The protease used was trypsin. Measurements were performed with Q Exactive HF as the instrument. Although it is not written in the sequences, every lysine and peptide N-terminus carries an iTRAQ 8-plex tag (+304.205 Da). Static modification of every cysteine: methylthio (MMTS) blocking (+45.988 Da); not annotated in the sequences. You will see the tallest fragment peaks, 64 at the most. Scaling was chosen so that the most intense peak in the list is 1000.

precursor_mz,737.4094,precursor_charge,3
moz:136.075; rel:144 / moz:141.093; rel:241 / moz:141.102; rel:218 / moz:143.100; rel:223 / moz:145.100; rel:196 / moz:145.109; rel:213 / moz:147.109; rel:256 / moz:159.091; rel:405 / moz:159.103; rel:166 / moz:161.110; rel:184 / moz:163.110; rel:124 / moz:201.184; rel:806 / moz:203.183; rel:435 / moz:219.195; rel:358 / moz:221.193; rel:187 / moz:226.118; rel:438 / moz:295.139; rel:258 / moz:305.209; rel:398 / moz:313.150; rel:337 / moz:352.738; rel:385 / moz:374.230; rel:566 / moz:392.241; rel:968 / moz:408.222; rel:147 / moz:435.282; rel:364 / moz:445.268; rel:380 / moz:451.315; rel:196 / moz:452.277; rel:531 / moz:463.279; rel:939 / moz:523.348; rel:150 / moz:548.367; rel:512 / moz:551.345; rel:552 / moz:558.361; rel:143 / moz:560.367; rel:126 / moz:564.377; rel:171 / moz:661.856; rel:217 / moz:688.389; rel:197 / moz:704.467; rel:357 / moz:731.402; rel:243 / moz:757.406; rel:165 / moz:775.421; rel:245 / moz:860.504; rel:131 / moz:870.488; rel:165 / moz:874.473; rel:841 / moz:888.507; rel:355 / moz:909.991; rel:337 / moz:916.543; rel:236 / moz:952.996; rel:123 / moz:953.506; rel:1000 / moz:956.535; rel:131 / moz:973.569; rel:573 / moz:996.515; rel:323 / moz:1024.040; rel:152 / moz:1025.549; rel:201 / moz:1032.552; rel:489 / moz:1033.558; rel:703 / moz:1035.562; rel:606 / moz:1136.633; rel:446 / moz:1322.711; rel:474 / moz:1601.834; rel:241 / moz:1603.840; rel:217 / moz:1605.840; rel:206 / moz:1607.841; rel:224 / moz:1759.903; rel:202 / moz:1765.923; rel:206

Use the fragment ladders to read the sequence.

The neutral mass of the precursor (m/z 737.4094, 3+) is 2209.206 Da.

With water plus a proton (19.018) as the starting point, the y ladder from the C-terminus reads:
y1 451.315: +432.297 = K(+304.21)
y2 548.367: +97.052 = P
y3 704.467: +156.100 = R
y5 916.543: +212.076 = a mass that would fit D + P
y6 973.569: +57.026 = G
y7 1136.633: +163.064 = Y
y8 1322.711: +186.078 = W
MH+ - last y ion: 887.50 = a gap, not read here

From a start of one proton (1.007), the b ions read from the N-terminal end:
b1 392.241: +391.234 = S with the terminal +304.21
b2 463.279: +71.038 = A
b4 688.389: +225.110 = a mass that would fit P + Q
b5 775.421: +87.032 = S
b6 888.507: +113.086 = L/I
b(n) 1759.903: +871.396 = a gap, not read here
The gap from the last b ion to the whole peptide (MH+, less water) is 432.30, which corresponds to K(+304.21)

The steps fix SA[gap 225.110]SLWYG[gap 212.076]RPK, where a mass stands for residues that they leave open. Any L could be I.

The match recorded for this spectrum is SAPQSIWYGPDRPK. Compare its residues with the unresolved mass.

The gap of 225.110 is PQ, calculated 225.111.
The gap of 212.076 is PD, calculated 212.080.
Peptide mass: 2209.211 Da (calculated).

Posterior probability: 0.99
Labelled peaks: immonium Y = 136.075, immonium W = 159.091, internal PQ = 226.118, internal PQS-H2O = 295.139, tag ion = 305.209, internal PQS = 313.150, y3²⁺ = 352.738, b1 = 392.241, a2 = 435.282, b2-H2O = 445.268, y1 = 451.315, b2 = 463.279, y2 = 548.367, y8²⁺ = 661.856, b4 = 688.389, y3 = 704.467, p-H2O³⁺ = 731.402, b5-H2O = 757.406, b5 = 775.421, b6-H2O = 870.488, y12²⁺ = 874.473, b6 = 888.507, y13²⁺ = 909.991, y5 = 916.543, y6-NH3 = 956.535, y6 = 973.569, y7 = 1136.633, y8 = 1322.711, b13 = 1759.903